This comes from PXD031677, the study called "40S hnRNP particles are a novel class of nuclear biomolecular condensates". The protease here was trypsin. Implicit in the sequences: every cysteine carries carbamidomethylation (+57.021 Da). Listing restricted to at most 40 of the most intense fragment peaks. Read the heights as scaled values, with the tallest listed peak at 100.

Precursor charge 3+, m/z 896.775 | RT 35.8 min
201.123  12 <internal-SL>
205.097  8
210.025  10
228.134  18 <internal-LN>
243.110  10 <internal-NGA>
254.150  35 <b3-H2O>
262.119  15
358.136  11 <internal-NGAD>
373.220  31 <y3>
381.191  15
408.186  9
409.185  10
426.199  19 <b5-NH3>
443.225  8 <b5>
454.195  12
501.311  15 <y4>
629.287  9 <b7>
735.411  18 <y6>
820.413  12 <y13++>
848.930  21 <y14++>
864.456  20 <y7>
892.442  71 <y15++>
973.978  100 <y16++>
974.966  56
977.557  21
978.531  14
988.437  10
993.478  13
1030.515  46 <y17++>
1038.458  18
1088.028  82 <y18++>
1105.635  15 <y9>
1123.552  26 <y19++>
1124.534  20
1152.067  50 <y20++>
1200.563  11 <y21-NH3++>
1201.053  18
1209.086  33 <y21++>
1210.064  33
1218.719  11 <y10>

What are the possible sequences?
ASLNGADIYSGCCTLKIEYAKPTR (prob. 0.99)